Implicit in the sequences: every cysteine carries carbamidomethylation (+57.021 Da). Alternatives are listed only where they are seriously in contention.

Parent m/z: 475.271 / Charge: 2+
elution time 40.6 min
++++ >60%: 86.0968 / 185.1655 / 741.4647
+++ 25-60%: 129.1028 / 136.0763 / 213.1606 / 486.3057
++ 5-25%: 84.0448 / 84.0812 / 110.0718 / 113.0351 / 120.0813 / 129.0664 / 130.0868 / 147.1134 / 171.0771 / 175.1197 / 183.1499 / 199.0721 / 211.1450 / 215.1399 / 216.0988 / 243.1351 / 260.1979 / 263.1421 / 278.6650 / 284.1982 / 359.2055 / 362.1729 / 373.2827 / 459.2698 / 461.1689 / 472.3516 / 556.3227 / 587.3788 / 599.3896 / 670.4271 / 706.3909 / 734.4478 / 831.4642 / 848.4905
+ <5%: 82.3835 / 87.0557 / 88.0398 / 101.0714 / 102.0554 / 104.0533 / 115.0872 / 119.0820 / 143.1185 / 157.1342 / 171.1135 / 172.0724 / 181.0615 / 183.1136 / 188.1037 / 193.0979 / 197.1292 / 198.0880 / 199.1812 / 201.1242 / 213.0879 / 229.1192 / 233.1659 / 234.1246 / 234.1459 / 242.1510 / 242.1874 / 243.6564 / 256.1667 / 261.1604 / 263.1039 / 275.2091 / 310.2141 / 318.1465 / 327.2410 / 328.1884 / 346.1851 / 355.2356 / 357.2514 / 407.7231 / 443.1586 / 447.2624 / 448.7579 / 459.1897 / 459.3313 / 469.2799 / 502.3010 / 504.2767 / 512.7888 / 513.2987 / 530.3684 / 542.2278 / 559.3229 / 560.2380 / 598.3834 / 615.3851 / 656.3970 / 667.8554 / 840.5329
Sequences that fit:
#1 TNFDVILK - firm
Mods: none; Explained intensity: 41%; Backbone bonds with an ion: 7 of 7; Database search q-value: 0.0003; Measured neutral mass: 948.527 Da; Residues the ladder does not order: none
What each peak is:
* 84.0812 = imm(K-NH3)
* 86.0968 = imm(L/I)
* 87.0557 = imm(N)
* 88.0398 = imm(D)
* 120.0813 = imm(F)
* 129.1028 = y1-H2O
* 130.0868 = y1-NH3
* 147.1134 = y1
* 188.1037 = a2
* 198.0880 = b2-H2O
* 199.0721 = b2-NH3
* 216.0988 = b2
* 242.1874 = y2-H2O
* 260.1979 = y2
* 328.1884 = int DVI
* 362.1729 = int FDV
* 373.2827 = y3
* 461.1689 = b4-NH3
* 472.3516 = y4
* 560.2380 = b5-NH3
* 587.3788 = y5
* 734.4478 = y6
* 831.4642 = y7-NH3
* 848.4905 = y7

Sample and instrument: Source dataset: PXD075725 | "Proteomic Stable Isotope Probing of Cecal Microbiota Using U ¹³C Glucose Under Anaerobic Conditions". Recorded for this sample: organism: mouse cecal microbiota; treatment: 100% U-13C glucose labelling; medium: deoxygenated M9 medium with 0.3 g/L sodium thioglycolate; setting: anaerobic incubation. The peptides come from proteins digested with trypsin. Setup: Orbitrap Fusion Lumos, HCD.